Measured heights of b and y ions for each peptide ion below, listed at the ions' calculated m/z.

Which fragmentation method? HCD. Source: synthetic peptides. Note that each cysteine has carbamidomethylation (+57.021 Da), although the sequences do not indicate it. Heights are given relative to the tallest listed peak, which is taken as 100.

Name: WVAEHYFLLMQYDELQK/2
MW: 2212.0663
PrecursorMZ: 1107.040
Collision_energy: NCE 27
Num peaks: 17
286.155 19 b2
517.298 34 y4
623.294 41 b5
786.357 70 b6
795.388 26 y6
864.427 87 y13²⁺
923.447 63 y7
964.467 63 y15²⁺
1046.509 83 b8
1054.487 88 y8
1159.594 100 b9
1167.571 35 y9
1280.656 30 y10
1290.634 66 b10
1418.693 30 b11
1427.724 80 y11
1590.787 67 y12

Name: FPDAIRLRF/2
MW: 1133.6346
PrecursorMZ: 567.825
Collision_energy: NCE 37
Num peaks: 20
166.086 2 y1
245.128 3 b2
296.190 1 y4²⁺
322.187 1 y2
352.732 1 y5²⁺
360.155 3 b3
388.250 31 y6²⁺
431.193 2 b4
435.271 3 y3
445.764 6 y7²⁺
485.285 5 b8²⁺
494.290 100 y8²⁺
544.277 1 b5
591.373 1 y4
700.378 2 b6
704.457 1 y5
775.494 1 y6
813.462 1 b7
890.521 2 y7
987.573 2 y8

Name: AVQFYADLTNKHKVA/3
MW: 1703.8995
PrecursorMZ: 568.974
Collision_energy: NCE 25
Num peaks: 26
171.113 34 b2
189.123 2 y2
227.642 1 y4²⁺
299.171 24 b3
317.218 4 y3
348.711 1 y6²⁺
399.235 1 y7²⁺
446.240 3 b4
454.277 4 y4
455.777 6 y8²⁺
513.291 6 y9²⁺
548.809 16 y10²⁺
609.303 1 b5
630.341 33 y11²⁺
694.852 2 b12²⁺
696.415 1 y6
703.875 82 y12²⁺
758.899 14 b13²⁺
767.904 100 y13²⁺
797.463 2 y7
808.433 1 b14²⁺
817.438 2 y14²⁺
910.547 1 y8
1025.574 1 y9
1096.611 1 y10
1259.674 1 y11

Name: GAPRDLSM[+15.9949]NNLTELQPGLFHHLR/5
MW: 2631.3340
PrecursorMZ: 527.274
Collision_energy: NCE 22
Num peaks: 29
129.066 3 b2
175.119 1 y1
288.203 1 y2
326.187 9 y8³⁺
349.185 1 b7²⁺
355.198 1 y5²⁺
406.568 1 y10³⁺
411.740 1 y6²⁺
422.703 1 b8²⁺
425.262 1 y3
440.251 3 y7²⁺
483.265 1 y12³⁺
488.777 100 y8²⁺
520.960 1 y13³⁺
536.746 9 b10²⁺
552.807 3 y9²⁺
562.321 1 y4
593.288 8 b11²⁺
609.349 5 y10²⁺
643.812 4 b12²⁺
673.870 6 y11²⁺
697.363 1 b7
708.333 17 b13²⁺
724.394 7 y12²⁺
764.875 5 b14²⁺
780.936 1 y13²⁺
822.473 1 y6
879.495 1 y7
976.548 1 y8

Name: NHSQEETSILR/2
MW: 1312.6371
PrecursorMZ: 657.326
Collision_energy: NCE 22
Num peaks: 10
175.119 4 y1
252.109 81 b2
339.141 6 b3
467.200 6 b4
589.367 7 y5
600.304 31 y10²⁺
718.409 8 y6
847.452 8 y7
975.511 22 y8
1062.543 100 y9

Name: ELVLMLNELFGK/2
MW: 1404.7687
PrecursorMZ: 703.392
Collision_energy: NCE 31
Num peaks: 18
147.113 3 y1
204.134 22 y2
243.134 97 b2
342.202 44 b3
351.203 34 y3
455.286 9 b4
464.287 17 y4
476.252 2 y8²⁺
532.794 1 y9²⁺
586.327 5 b5
593.329 11 y5
707.372 41 y6
813.454 1 b7
820.456 76 y7
942.496 2 b8
951.497 100 y8
1064.581 92 y9
1163.649 31 y10

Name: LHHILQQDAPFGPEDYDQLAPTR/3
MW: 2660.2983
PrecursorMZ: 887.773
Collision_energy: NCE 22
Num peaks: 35
175.119 6 y1
373.219 40 y3
444.257 20 y4
493.264 16 b8²⁺
501.293 6 b4
528.783 36 b9²⁺
557.341 6 y5
577.309 18 b10²⁺
614.377 6 b5
650.844 18 b11²⁺
652.810 48 y11²⁺
679.354 32 b12²⁺
681.320 32 y12²⁺
685.399 7 y6
727.881 6 b13²⁺
792.402 12 b14²⁺
800.426 18 y7
803.381 100 y14²⁺
838.899 8 y15²⁺
849.915 8 b15²⁺
931.447 8 b16²⁺
963.489 12 y8
985.521 11 b8
1024.471 7 y18²⁺
1052.990 6 b18²⁺
1056.558 65 b9
1078.516 23 y9
1109.532 15 b19²⁺
1145.050 17 b20²⁺
1300.680 13 b11
1304.612 22 y11
1357.701 14 b12
1361.633 19 y12
1508.702 7 y13
1605.754 7 y14

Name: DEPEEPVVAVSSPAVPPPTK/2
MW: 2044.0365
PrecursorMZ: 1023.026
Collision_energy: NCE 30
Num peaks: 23
147.113 2 y1
245.077 3 b2
342.130 2 b3
345.213 6 y3
442.266 16 y4
471.172 6 b4
539.319 100 y5
600.215 8 b5
638.387 2 y6
723.422 2 y15²⁺
796.336 3 b7
806.477 9 y8
893.509 4 y9
895.404 4 b8
900.991 3 y18²⁺
966.441 5 b9
980.541 12 y10
1065.510 3 b10
1079.609 9 y11
1150.647 11 y12
1249.715 5 y13
1348.783 2 y14
1445.836 16 y15

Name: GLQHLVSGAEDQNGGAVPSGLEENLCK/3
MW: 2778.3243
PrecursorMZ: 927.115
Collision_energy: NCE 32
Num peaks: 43
147.113 5 y1
171.113 2 b2
299.171 2 b3
307.143 13 y2
420.228 6 y3
432.240 1 b9²⁺
436.230 9 b4
496.762 1 b10²⁺
534.270 14 y4
549.314 21 b5
554.275 4 b11²⁺
573.777 31 y10²⁺
618.304 2 b12²⁺
623.311 4 y11²⁺
648.383 27 b6
663.313 12 y5
675.326 4 b13²⁺
703.837 10 b14²⁺
732.347 5 b15²⁺
735.415 8 b7
767.866 2 b16²⁺
792.356 9 y6
863.473 14 b9
905.440 4 y7
909.442 1 b19²⁺
962.461 14 y8
992.516 10 b10
994.495 1 b21²⁺
1049.493 15 y9
1107.543 9 b11
1146.546 100 y10
1172.558 1 y23²⁺
1235.601 6 b12
1245.614 9 y11
1316.651 3 y12
1349.644 3 b13
1373.673 2 y13
1406.666 2 b14
1430.694 3 y14
1463.687 2 b15
1534.724 5 b16
1544.737 1 y15
1633.793 5 b17

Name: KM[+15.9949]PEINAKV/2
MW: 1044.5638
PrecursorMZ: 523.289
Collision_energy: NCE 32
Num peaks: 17
118.086 5 y1
246.181 19 y2
276.138 37 b2
317.218 5 y3
365.184 2 b6²⁺
385.724 5 y7²⁺
431.261 11 y4
459.242 2 y8²⁺
464.750 3 b8²⁺
502.233 6 b4
544.345 10 y5
615.317 7 b5
673.388 4 y6
729.360 9 b6
770.441 100 y7
800.397 20 b7
917.476 9 y8

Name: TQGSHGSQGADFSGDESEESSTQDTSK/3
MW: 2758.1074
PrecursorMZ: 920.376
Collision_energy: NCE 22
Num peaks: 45
147.113 5 y1
234.145 14 y2
335.193 18 y3
450.219 30 y4
513.715 17 b11²⁺
578.278 26 y5
587.250 22 b12²⁺
599.757 12 y11²⁺
630.766 39 b13²⁺
664.278 6 y12²⁺
679.326 34 y6
716.790 57 b15²⁺
750.303 14 y14²⁺
766.358 54 y7
781.311 94 b16²⁺
783.338 13 b8
793.819 27 y15²⁺
824.827 47 b17²⁺
853.390 100 y8
867.353 25 y16²⁺
889.348 65 b18²⁺
911.397 27 b10
924.866 7 y17²⁺
953.870 100 b19²⁺
982.432 82 y9
988.896 25 y19²⁺
997.386 48 b20²⁺
1026.424 23 b11
1040.902 7 b21²⁺
1091.426 13 b22²⁺
1111.475 46 y10
1155.455 22 b23²⁺
1173.492 20 b12
1198.507 56 y11
1212.968 25 b24²⁺
1260.524 14 b13
1263.492 18 b25²⁺
1265.508 30 y25²⁺
1307.008 7 b26²⁺
1327.550 7 y12
1432.572 12 b15
1442.577 7 y13
1499.598 23 y14
1561.615 5 b16
1586.630 14 y15

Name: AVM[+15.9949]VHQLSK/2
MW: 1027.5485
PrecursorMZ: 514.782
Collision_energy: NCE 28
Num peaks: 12
147.113 79 y1
171.113 69 b2
234.145 37 y2
318.148 50 b3
429.729 100 y7²⁺
479.263 45 y8²⁺
612.346 73 y5
682.334 24 b6
711.415 57 y6
795.418 26 b7
858.450 74 y7
882.450 26 b8

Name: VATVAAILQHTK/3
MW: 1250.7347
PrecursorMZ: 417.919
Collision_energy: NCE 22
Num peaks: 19
147.113 3 y1
171.113 34 b2
248.160 5 y2
272.160 8 b3
313.685 4 y5²⁺
370.227 5 y6²⁺
371.229 1 b4
385.219 5 y3
405.745 4 y7²⁺
441.264 24 y8²⁺
442.266 2 b5
490.798 16 y9²⁺
513.278 11 y4
541.322 100 y10²⁺
576.840 72 y11²⁺
626.362 20 y5
739.446 9 y6
810.483 11 y7
881.520 22 y8